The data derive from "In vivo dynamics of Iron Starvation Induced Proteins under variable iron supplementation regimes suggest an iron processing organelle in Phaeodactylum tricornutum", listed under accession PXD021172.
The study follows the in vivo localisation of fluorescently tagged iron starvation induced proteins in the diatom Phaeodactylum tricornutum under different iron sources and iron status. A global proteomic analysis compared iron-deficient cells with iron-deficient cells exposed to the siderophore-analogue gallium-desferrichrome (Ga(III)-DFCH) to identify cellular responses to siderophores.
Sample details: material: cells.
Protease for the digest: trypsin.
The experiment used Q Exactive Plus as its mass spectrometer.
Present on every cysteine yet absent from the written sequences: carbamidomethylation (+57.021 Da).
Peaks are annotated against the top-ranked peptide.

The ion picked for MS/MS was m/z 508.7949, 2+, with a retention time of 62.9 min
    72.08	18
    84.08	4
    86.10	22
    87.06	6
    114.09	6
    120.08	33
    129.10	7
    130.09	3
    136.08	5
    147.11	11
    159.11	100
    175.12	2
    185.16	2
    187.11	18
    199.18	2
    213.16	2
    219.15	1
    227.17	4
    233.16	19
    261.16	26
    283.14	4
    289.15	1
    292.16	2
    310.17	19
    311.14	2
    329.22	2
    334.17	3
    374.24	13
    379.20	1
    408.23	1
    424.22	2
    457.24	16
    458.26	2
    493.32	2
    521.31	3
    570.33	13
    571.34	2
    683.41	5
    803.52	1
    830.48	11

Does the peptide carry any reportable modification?
The answer is no.

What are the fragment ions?
y1+ = 147.11, y2+ = 310.17, y3+ = 457.24, y4+ = 570.33, y5+ = 683.41, y6+ = 830.48, b2+ = 187.11, b3+ = 334.17, y1-H2O+ = 129.10, y1-NH3+ = 130.09, y2-H2O+ = 292.16, a2+ = 159.11, int(II-CO) = 199.18, int(II) = 227.17, int(FI-CO) = 233.16, int(FI) = 261.16, int(FY-CO) = 283.14, int(FY) = 311.14, int(FII) = 374.24, int(IFY) = 424.22, int(FIIF) = 521.31, imm V = 72.08, imm K-NH3 = 84.08, imm L/I = 86.10, imm F = 120.08, imm Y = 136.08

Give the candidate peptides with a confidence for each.
SVFIIFYK (confidence 0.99)

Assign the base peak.
The identity of the m/z 159.11 peak is a2+: the first 2 residues (SV), charge 1+, minus CO.

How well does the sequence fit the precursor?
Expected m/z 508.7944; deviation +1.0 ppm.